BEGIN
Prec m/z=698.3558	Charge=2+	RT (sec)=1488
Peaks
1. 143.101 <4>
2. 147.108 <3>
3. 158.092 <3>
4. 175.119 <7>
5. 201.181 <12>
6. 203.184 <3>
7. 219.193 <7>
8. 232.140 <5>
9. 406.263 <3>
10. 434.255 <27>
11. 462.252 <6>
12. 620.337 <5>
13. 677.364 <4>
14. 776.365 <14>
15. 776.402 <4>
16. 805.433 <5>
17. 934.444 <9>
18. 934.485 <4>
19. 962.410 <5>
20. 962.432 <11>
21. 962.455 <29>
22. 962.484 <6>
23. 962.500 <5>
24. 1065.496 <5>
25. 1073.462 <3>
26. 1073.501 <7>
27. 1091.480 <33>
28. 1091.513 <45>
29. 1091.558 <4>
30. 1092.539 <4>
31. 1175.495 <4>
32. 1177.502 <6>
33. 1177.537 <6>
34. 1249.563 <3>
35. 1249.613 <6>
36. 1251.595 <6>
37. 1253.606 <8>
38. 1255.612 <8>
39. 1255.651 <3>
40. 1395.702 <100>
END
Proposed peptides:
1. [iTRAQ8plex]-EWGQEMVGR [almost certain, 99%]
Modifications: an iTRAQ 8-plex tag on the N-terminus
Molecular formula: C53[13C]7H94N17[15N]O18S
Theoretical neutral mass: 1394.6919 Da
Mass error: +3.7 ppm
Matched intensity: 50%
Backbone bonds with an ion: 7 of 8
From protein: Synaptic vesicle 2-related protein (SVOP, A0ABI8AD75)
Position in protein: 571-579
Observed mass: 1394.697 Da
Order not shown by the fragments: Q4-E5
Matched peaks: y1 (175.119); y2 (232.140); y4 (462.252); y7 (776.365); y8 (962.455); b1 (434.255); b2 (620.337); b3 (677.364); b5 (934.444); b6 (1065.496); y1-NH3 (158.092); a1 (406.263); precursor (1395.702)

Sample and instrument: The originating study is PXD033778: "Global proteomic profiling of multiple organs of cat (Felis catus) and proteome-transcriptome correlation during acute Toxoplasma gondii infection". Source species: Felis catus. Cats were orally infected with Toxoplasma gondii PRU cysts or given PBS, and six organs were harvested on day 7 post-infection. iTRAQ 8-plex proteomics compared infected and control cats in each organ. Tissue lysed in urea/thiourea, trypsin digestion, 8-plex iTRAQ labelling, SCX into 20 fractions, nanoLC on C18, TripleTOF 5600 data-dependent acquisition. Digestion enzyme: trypsin. Instrument = TripleTOF 5600.